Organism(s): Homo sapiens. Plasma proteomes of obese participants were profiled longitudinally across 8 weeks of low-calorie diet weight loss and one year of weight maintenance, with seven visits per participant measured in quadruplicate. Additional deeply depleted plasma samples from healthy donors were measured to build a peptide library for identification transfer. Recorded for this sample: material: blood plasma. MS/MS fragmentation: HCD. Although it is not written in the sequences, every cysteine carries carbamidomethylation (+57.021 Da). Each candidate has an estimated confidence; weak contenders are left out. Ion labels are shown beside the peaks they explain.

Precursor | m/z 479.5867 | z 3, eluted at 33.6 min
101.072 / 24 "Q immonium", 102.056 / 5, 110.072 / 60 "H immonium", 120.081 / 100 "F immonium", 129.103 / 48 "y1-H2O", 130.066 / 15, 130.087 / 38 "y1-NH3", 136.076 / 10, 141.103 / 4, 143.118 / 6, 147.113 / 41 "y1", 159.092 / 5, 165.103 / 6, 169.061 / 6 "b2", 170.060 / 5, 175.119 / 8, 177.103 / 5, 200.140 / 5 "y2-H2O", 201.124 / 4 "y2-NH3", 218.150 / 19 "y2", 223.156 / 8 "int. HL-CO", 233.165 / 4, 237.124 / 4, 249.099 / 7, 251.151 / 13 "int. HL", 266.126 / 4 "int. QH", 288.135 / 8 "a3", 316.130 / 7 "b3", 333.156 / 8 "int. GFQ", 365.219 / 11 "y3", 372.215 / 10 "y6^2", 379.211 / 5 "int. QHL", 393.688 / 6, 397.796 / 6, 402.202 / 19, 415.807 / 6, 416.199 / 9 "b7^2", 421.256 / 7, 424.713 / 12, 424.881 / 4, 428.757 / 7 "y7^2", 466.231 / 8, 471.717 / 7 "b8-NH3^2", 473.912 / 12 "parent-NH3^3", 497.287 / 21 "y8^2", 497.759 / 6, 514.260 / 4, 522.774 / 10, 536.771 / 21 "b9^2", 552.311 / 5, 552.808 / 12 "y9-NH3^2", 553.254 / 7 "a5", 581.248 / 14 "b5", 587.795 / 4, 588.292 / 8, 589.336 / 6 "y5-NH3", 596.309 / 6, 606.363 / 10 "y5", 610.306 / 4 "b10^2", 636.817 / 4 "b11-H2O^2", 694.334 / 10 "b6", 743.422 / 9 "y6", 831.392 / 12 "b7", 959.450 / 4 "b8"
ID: [Gln->pyro-Glu]-QGFQHLHQLFAK
Match probability: 0.99
Not ruled out: none found
Modifications: cyclisation to pyroglutamate on the N-terminus; Formula: C68H97N19O16; Calculated monoisotopic mass: 1435.7361 Da; Share of listed intensity explained: 75%; Cleavages seen: 10 of 11; Protein: Corticosteroid-binding globulin (SERPINA6, P08185); Protein positions: 107-118; Organism: Homo sapiens; Precursor neutral mass: 1435.738 Da; Order taken from the database: Q1-G2